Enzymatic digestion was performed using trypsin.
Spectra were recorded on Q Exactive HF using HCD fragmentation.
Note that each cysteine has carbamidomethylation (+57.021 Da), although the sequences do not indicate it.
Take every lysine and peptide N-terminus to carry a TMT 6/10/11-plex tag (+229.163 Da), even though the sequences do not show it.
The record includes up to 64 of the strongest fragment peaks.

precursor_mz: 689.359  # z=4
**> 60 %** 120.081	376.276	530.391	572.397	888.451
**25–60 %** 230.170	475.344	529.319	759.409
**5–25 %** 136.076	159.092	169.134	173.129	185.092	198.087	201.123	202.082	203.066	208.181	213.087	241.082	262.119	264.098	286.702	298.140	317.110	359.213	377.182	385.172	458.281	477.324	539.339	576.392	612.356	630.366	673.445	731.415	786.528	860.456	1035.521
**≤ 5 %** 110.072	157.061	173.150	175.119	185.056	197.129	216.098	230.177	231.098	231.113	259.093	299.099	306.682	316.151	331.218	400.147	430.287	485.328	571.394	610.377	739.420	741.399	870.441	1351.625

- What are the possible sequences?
  1) EVATEEFNSDISLSDNTTPVK - 99%

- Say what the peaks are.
  376.28 [y1+ +K], 475.34 [y2+ +V], 572.40 [y3+ +P], 286.70 [y3++], 673.45 [y4+ +T], 860.46 [y14++], 359.21 [b1+ +E], 458.28 [b2+ +V], 529.32 [b3+ +A], 630.37 [b4+ +T], 759.41 [b5+ +E], 888.45 [b6+ +E], 1035.52 [b7+ +F], 1351.63 [b10+ +NSD], 612.36 [b4-H2O+], 741.40 [b5-H2O+], 870.44 [b6-H2O+], 331.22 [a1+], 430.29 [a2+], 731.42 [a5+], 169.13 [int(PV-CO)], 173.13 [int(IS-CO)], 185.06 [int(SD-H2O)], 197.13 [int(PV)], 198.09 [int(NT-H2O)], 201.12 [int(IS)], 202.08 [int(NS)], 203.07 [int(SD)], 213.09 [int(TE-H2O)], 216.10 [int(NT)], 231.10 [int(TE)], 241.08 [int(EE-H2O)], 259.09 [int(EE)], 262.12 [int(FN)], 298.14 [int(SDI-H2O)], 299.10 [int(NSD-H2O)], 316.15 [int(SDI)], 317.11 [int(NSD)], 120.08 [immonium F], 230.17 [whole tag]

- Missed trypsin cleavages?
  None were missed.